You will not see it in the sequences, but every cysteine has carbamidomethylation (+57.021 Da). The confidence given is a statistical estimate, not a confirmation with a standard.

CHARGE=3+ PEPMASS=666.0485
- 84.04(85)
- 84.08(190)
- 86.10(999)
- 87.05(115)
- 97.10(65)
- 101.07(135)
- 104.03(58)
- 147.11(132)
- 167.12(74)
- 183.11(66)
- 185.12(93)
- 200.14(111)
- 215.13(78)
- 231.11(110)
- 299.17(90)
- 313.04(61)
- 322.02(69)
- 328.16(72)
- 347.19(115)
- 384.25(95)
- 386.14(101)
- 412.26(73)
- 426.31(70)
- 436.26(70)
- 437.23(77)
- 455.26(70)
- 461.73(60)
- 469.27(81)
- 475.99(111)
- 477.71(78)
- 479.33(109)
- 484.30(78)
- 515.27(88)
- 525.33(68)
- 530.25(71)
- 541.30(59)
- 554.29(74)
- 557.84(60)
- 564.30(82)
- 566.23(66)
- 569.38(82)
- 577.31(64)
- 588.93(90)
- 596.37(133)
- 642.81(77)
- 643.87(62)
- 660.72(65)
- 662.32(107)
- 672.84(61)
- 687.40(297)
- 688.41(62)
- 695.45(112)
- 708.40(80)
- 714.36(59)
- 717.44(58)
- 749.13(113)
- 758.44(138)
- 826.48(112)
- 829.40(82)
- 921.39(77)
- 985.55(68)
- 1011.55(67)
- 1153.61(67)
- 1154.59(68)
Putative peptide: IGLAGLAVMGQNLALNIAEK
Estimated confidence: 99%
Also possible: nothing close
PTMs: none; Theoretical neutral mass: 1995.1187 Da; Explained intensity: 46%; Backbone bonds with an ion: 11 of 19; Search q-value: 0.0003; Precursor neutral mass: 1995.124 Da; Residues whose order the peaks leave open: I1-G5, G10-Q11, L15-I17, A18-E19
Assigned peaks: 147.11 y1, 347.19 y3, 687.40 y6, 758.44 y7, 436.26 y8++, 985.55 y9, 412.26 b5, 525.33 b6, 596.37 b7, 695.45 b8, 826.48 b9, 1011.55 b11, 1153.61 y11-NH3, 577.31 y11-NH3++, 299.17 internal-NLA, 84.08 imm K-NH3, 86.10 imm L/I, 87.05 imm N, 101.07 imm Q

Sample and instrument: Organism(s): Morus alba. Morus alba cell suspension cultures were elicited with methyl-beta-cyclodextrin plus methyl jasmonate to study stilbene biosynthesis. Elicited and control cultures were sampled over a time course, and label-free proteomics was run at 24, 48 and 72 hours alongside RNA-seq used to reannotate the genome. Recorded for this sample: material: suspension culture cells; extract: total protein, phenol extraction, tryptic digest. The protease used was trypsin. Instrument: 6550 iFunnel Q-TOF LC/MS; fragmentation: CID.